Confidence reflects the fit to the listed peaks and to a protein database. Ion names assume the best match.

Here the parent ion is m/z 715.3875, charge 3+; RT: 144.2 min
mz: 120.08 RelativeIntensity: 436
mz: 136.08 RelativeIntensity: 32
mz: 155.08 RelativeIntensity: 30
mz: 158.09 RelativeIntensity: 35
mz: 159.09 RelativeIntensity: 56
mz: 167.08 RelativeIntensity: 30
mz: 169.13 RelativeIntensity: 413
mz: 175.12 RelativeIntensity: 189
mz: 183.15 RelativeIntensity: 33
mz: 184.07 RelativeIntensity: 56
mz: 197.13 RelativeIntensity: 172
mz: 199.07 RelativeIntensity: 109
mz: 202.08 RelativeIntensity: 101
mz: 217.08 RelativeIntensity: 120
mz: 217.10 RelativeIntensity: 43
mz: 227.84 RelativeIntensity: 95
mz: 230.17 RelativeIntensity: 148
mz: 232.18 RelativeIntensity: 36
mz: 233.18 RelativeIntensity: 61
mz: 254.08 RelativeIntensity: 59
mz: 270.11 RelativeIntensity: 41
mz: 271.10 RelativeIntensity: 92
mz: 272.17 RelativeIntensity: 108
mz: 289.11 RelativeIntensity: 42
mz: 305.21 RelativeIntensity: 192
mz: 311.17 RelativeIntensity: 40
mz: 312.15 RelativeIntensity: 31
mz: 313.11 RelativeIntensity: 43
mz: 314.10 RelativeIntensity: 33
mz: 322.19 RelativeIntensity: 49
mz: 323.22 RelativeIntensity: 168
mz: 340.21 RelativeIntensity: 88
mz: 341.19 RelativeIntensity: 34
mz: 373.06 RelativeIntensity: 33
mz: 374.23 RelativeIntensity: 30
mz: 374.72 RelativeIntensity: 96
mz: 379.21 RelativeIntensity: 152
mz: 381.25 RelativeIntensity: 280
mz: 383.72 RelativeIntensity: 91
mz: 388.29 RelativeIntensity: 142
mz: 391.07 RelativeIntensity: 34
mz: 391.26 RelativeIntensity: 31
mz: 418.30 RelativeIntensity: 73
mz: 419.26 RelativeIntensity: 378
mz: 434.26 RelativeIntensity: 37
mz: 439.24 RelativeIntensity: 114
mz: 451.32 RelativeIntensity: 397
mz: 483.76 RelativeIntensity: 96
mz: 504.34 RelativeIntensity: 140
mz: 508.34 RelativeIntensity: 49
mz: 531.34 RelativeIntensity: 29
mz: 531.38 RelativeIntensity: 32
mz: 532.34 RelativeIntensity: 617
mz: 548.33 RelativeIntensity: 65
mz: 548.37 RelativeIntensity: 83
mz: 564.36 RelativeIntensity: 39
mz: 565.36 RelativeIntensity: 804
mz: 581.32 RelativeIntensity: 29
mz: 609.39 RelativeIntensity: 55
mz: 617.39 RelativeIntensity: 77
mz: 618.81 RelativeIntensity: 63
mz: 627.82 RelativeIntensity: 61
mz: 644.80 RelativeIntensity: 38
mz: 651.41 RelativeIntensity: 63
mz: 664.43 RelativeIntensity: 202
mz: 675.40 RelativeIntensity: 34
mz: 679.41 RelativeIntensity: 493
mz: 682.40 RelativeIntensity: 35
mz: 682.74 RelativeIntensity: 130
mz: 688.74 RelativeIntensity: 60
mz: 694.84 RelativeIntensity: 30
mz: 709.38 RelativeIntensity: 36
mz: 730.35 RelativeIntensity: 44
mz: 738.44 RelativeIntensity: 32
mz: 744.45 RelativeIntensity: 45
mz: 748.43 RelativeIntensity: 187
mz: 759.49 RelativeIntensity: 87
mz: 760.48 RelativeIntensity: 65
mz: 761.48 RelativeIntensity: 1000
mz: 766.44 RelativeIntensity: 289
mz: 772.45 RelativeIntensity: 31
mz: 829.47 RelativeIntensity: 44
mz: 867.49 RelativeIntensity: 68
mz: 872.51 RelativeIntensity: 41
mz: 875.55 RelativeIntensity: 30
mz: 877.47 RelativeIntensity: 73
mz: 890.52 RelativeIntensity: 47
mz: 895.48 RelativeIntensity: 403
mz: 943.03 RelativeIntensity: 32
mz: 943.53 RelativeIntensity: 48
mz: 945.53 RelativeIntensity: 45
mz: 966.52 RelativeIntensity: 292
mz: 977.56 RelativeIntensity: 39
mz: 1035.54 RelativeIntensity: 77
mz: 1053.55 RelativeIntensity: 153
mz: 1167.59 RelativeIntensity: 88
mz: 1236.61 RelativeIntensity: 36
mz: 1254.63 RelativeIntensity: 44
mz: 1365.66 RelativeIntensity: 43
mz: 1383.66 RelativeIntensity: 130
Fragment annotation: 451.32 -> y1 +K[+304.2071] | 565.36 -> y2 +N | 664.43 -> y3 +V | 761.48 -> y4 +P | 381.25 -> y4++ | 890.52 -> y5 +E | 977.56 -> y6 +S | 419.26 -> b1 +[+304.2071]-N | 532.34 -> b2 +I | 679.41 -> b3 +F | 766.44 -> b4 +S | 895.48 -> b5 +E | 966.52 -> b6 +A | 1053.55 -> b7 +S | 1167.59 -> b8 +N | 1254.63 -> b9 +S | 1383.66 -> b10 +E | 548.33 -> y2-NH3 | 744.45 -> y4-NH3 | 872.51 -> y5-H2O | 748.43 -> b4-H2O | 877.47 -> b5-H2O | 1035.54 -> b7-H2O | 1236.61 -> b9-H2O | 1365.66 -> b10-H2O | 391.26 -> a1 | 504.34 -> a2 | 651.41 -> a3 | 738.44 -> a4 | 867.49 -> a5 | 709.38 -> prec-H2O+++ | 169.13 -> int PV-CO | 184.07 -> int SN-H2O | 197.13 -> int PV | 199.07 -> int SE-H2O | 202.08 -> int SN | 217.08 -> int SE | 271.10 -> int SNS-H2O | 289.11 -> int SNS | 311.17 -> int PVN | 120.08 -> immonium F | 305.21 -> cleaved tag
Candidate sequences:
#1 [+304.2071]-NIFSEASNSEPVNK[+304.2071]: 0.99
Theoretical neutral mass: 2143.1406 Da
Mass error: +0.0 ppm
Matched intensity: 70%
Backbone bonds with an ion: 13 of 13
Organism: Homo sapiens
Observed mass: 2143.141 Da
Cleavage: one end was not made by the enzyme
Residues the ladder does not order: none

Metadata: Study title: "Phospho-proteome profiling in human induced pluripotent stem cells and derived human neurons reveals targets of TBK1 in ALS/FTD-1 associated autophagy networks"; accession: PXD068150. In terms of species, the sample is from Homo sapiens. Experimental condition: method: TMTpro 18-plex, Orbitrap HCD MS2. Proteolytic enzyme: trypsin. Frag. method: HCD.